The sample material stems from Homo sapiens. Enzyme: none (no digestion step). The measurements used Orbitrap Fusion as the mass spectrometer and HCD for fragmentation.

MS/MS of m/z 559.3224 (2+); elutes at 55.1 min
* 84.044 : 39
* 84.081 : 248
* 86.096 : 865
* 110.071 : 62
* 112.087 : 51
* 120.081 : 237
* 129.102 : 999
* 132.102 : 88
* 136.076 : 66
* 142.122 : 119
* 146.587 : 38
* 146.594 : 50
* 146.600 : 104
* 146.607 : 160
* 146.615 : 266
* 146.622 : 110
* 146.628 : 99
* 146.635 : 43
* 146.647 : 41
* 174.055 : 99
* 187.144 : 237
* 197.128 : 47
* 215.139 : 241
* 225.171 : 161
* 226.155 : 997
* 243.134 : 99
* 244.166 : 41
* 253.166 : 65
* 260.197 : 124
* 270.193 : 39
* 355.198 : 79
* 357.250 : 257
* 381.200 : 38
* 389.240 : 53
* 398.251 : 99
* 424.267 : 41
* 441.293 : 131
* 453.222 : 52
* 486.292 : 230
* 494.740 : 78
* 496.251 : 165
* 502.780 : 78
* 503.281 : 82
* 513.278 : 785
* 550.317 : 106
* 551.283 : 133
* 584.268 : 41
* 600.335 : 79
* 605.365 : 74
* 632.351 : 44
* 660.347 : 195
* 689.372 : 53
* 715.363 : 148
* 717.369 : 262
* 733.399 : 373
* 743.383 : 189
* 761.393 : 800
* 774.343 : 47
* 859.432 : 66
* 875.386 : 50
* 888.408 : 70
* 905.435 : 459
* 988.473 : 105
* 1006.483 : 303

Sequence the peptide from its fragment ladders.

A precursor at m/z 559.3224 with charge 2+ means a neutral mass of 1116.630 Da.

Starting from water plus a proton (19.018), the y series reads from the C-terminus:
y1 132.102: +113.084 = L/I
y2 260.197: +128.095 = K
y3 357.250: +97.053 = P
y5 605.365: +248.115 = a gap that could be F + T
Gap between the last y ion and the whole peptide (MH+): 512.27 = a stretch that the mass alone does not identify

Take a proton (1.007) as the start and read the b series from the N-terminus:
b2 270.193: +269.186 = a gap that could be L/I + R
b3 398.251: +128.058 = Q
b4 513.278: +115.027 = D
b5 660.347: +147.069 = F
b6 761.393: +101.046 = T
Subtract the last b ion from the whole peptide (MH+, less water): 338.23 = a stretch that the mass alone does not identify

The steps fix {269.186}QDFTPKL, where a mass stands for residues that they leave open. Leu and Ile weigh the same, so both are written L.

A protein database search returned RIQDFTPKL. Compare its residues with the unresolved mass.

RI weighs 269.185, for the gap of 269.186.
Calculated mass 1116.629 Da; observed 1116.630 Da.

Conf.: 99%
Peak assignments: 132.102 y1; 260.197 y2; 357.250 y3; 605.365 y5; 270.193 b2; 398.251 b3; 513.278 b4; 660.347 b5; 761.393 b6; 381.200 b6++; 253.166 b2-NH3; 496.251 b4-NH3; 743.383 b6-H2O; 632.351 a5; 733.399 a6; 550.317 prec-H2O++; 84.044 immonium Q-NH3; 84.081 immonium K-NH3; 86.096 immonium L/I; 112.087 immonium R-NH3; 120.081 immonium F